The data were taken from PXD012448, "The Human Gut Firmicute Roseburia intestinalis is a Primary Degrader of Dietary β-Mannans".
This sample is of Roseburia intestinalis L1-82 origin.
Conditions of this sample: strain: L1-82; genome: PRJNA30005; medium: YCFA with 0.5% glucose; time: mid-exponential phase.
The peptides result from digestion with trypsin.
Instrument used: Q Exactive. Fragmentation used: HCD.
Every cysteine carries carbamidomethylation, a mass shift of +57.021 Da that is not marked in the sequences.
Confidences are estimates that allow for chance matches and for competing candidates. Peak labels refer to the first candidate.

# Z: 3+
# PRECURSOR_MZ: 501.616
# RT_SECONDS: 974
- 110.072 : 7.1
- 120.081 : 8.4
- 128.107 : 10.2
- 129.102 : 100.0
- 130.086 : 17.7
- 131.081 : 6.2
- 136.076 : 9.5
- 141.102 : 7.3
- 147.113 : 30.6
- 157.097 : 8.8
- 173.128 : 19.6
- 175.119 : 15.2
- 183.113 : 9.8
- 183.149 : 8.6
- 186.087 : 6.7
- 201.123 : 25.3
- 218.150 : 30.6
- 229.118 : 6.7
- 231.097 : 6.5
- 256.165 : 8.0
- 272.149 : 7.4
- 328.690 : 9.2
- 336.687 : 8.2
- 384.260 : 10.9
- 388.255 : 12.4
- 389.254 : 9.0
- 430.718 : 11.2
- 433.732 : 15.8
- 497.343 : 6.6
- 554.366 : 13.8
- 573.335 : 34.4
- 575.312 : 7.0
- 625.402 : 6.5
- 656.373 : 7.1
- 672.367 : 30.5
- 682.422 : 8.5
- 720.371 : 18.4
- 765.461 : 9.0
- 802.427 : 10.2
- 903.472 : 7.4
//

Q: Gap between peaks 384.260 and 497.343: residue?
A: Delta = 113.083; match: leucine or isoleucine (L/I) (residue mass 113.084).

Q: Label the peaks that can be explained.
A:
- y1-H2O, 129.102
- y1-NH3, 130.086
- y1, 147.113
- int(VG), 157.097
- int(GQ), 186.087
- y2-NH3, 201.123
- y2, 218.150
- int(VGV), 256.165
- b4, 384.260
- y4, 388.255
- y9-H2O²⁺, 430.718
- b5, 497.343
- b6, 554.366
- y6, 573.335
- b7, 625.402
- y7-CH4SO, 656.373
- b8, 682.422
- y7, 720.371
- b9-H2O, 765.461

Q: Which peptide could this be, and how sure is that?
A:
* KVGVIGAGTM(ox)GQGIAK (99%)

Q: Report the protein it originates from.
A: 3-hydroxybutyryl-CoA dehydrogenase (hbd, A0AAQ2UA55), residues 2 to 17; the same sequence is also encoded elsewhere (other genes: 1).

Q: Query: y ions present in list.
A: y1, y2, y4, y6 and y7.

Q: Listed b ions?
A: b4, b5, b6, b7 and b8.